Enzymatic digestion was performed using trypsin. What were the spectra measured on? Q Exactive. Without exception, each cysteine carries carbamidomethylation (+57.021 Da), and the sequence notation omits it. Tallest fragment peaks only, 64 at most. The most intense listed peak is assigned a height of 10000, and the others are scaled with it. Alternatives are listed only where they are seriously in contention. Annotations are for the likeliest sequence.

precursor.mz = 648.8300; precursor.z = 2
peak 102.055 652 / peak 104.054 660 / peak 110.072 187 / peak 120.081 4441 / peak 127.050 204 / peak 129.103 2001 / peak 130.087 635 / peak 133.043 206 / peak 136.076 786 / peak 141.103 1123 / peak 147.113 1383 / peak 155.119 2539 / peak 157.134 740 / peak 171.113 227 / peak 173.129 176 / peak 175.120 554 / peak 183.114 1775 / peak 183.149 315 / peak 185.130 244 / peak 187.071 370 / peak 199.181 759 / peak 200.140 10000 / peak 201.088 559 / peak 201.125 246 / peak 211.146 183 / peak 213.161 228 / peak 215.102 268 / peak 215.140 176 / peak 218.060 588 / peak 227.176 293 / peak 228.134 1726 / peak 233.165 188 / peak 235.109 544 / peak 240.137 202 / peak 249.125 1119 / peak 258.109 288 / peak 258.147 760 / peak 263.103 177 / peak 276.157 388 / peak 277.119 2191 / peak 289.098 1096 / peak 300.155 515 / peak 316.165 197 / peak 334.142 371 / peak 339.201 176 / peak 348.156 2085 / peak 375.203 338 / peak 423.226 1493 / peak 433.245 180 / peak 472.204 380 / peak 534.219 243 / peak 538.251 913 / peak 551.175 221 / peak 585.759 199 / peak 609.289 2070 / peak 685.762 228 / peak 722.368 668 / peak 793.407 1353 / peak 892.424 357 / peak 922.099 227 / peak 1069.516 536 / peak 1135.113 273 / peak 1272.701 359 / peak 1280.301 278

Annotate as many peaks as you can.
a(2) 200.140
Imm-F 120.081
int. FE 277.119
int. FEA 348.156
y(5) 609.289
y(1)-H2O 129.103
b(2) 228.134
y(3) 423.226
y(1) 147.113
y(7) 793.407
int. FE-CO 249.125
y(4) 538.251
y(2)-H2O 258.147
int. AI-CO 157.134
y(6) 722.368
Imm-E 102.055
y(1)-NH3 130.087
int. EA 201.088
int. DF-CO 235.109
y(9) 1069.516
int. IAD 300.155
y(2) 276.157
int. ADF 334.142
int. AD 187.071
b(3) 375.203
int. AI 185.130
int. DF 263.103

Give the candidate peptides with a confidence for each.
NIFEAIADFEK
ID confidence: secure, 99%

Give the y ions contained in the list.
y1, y2, y3, y4, y5, y6, y7 and y9.

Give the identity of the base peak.
The signal at m/z 200.140 is annotated a(2): the first 2 residues (NI), charge 1+, minus CO.

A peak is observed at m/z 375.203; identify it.
The ion at m/z 375.203 is b(3), corresponding to the first 3 residues (NIF), charge 1+.

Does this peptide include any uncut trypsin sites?
Count: 0.